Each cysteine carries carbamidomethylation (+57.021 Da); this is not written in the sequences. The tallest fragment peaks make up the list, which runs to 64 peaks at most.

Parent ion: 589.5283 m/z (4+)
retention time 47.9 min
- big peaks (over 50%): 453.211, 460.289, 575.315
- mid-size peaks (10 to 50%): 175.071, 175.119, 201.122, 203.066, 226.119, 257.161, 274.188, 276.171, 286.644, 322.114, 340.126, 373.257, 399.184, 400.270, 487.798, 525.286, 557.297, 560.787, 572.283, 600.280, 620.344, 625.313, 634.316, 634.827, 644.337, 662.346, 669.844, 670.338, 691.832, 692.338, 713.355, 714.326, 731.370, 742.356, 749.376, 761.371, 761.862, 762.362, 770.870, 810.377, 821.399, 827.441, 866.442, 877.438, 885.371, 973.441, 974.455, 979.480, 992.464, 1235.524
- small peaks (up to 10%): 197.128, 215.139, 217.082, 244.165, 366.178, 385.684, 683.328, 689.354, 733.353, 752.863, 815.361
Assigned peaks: a2 (175.071) | y1 (175.119) | b2 (203.066) | TD internal (217.082) | y2-NH3 (257.161) | y2 (274.188) | FK internal (276.171) | b3-H2O (322.114) | b3 (340.126) | y3 (373.257) | b7-H2O²⁺ (399.184) | b4 (453.211) | y4 (460.289) | y5-H2O (557.297) | y11²⁺ (560.787) | a5 (572.283) | y5 (575.315) | b5 (600.280) | y12-H2O²⁺ (625.313) | y12²⁺ (634.316) | y6-H2O (644.337) | y6 (662.346) | y13-NH3²⁺ (683.328) | y13²⁺ (691.832) | y13²⁺ M+1 (692.338) | b6 (714.326) | y7-H2O (731.370) | y14-H2O²⁺ (733.353) | y14²⁺ (742.356) | y7 (749.376) | y15-H2O²⁺ (761.862) | y15-NH3²⁺ (762.362) | y15²⁺ (770.870) | b7 (815.361) | y16²⁺ (821.399) | y9 (877.438) | b9 (973.441) | y10-H2O (974.455) | y10 (992.464) | b11 (1235.524)
Suggested sequence: DSHLFNTGTDFKDGASSDSVVR (0.99)
Chemical formula: C99H151N29O38; Calculated monoisotopic mass: 2354.0775 Da; Error: +2.8 ppm; Intensity explained: 78%; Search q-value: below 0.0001; From protein: Bridge-like lipid transfer protein family member 3B (Bltp3b, A2RSJ4); Species: Mus musculus

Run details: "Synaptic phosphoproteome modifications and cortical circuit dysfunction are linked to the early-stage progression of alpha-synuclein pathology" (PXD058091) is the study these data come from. Organism(s): Mus musculus. Experimental condition: strain: C57; material: sensorimotor cortex homogenate; treatment: alpha-synuclein preformed fibrils; time: 3 months post-injection; extract: phosphopeptide enrichment (PolyMAC). Digestion was done with trypsin. Spectra were acquired by HCD fragmentation; the instrument was Orbitrap Fusion Lumos.